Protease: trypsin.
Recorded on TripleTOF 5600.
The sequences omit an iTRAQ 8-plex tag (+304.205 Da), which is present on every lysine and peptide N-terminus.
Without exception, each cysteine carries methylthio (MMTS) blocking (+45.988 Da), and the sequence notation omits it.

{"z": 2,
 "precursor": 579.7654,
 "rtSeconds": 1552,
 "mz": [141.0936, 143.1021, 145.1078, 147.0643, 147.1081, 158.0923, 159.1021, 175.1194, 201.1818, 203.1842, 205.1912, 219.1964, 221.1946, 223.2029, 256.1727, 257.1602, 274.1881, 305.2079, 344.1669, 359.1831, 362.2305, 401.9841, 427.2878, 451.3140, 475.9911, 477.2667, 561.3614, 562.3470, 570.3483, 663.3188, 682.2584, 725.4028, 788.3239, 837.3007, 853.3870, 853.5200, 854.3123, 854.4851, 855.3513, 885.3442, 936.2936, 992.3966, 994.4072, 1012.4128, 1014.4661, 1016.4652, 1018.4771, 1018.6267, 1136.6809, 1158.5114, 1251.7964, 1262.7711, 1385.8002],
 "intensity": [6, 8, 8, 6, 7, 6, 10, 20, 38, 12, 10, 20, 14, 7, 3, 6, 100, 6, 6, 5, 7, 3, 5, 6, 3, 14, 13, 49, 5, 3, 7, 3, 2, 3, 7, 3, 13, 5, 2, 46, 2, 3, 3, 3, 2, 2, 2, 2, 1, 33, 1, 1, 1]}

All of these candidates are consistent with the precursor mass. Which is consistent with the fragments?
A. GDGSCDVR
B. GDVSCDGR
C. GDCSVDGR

Best fit: A
In terms of matched b and y ions, the counts are 6 for A, 4 for B and 4 for C.

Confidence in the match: 0.90
Fragment matches: y1 = 175.1194 | y2 = 274.1881 | y6 = 682.2584 | b1 = 362.2305 | b2 = 477.2667 | b6 = 885.3442 | y1-NH3 = 158.0923 | y2-NH3 = 257.1602